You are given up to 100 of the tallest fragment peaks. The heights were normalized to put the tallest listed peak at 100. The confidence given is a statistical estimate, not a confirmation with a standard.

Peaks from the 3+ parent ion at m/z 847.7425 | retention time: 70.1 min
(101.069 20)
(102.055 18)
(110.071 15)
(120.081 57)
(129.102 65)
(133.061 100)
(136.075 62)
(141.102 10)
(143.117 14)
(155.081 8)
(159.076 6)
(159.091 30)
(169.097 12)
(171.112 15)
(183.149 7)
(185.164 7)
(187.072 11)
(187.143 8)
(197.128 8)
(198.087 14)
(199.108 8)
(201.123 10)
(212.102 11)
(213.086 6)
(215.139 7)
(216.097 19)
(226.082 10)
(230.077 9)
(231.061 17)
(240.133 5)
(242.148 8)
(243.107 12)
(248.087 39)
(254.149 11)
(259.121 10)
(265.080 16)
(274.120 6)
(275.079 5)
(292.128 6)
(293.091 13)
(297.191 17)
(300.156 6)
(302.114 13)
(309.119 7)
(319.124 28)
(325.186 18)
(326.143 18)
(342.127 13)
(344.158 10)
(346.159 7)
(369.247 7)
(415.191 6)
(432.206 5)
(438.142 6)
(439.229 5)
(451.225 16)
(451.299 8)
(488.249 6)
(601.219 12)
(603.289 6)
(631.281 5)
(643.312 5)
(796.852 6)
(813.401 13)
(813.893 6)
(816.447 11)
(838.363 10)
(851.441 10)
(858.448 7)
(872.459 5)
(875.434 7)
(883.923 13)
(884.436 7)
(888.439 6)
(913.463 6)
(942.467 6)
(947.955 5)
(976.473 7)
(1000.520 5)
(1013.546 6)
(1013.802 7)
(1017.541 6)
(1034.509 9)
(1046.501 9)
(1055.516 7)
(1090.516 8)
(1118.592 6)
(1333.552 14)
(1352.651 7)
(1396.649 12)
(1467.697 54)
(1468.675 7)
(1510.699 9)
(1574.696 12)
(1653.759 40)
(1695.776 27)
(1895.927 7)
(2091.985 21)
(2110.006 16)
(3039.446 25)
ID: APGVYTKVC[Carbamidomethyl]NYVDWIQNTIADN 0.99
Elemental formula: C113H169N29O36S | Calculated monoisotopic mass: 2540.2006 Da | Mass error: +2.0 ppm | Explained intensity: 45% | Bond coverage: 15 of 21 | From protein: Anionic trypsin-2 (Prss2, P07146) | Organism: Mus musculus
Ion assignments:
133.06: y1
248.09: y2
319.12: y3
432.21: y4
888.44: y8
169.10: b2
325.19: b4
488.25: b5
816.45: b8
976.47: b9
1090.52: b10
1352.65: b12
1467.70: b13
1653.76: b14
883.92: b15++
947.96: b16++
2110.01: b18
1055.52: b18++
230.08: y2-H2O
231.06: y2-NH3
875.43: b15-NH3++
2091.99: b18-H2O
1046.50: b18-H2O++
141.10: a2
297.19: a4
254.15: int. PGV
300.16: int. IAD
326.14: int. QNT-H2O
344.16: int. QNT
438.14: int. C[Carbamidomethyl]NY
136.08: immonium Y
159.09: immonium W

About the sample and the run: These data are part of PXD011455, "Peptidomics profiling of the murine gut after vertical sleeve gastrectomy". Origin (species): Mus musculus. Experimental condition: extract: 80% acetonitrile supernatant, HLB solid phase extraction, reduced and alkylated peptides. The peptides were analyzed without enzymatic digestion. The peptides were measured on Q Exactive.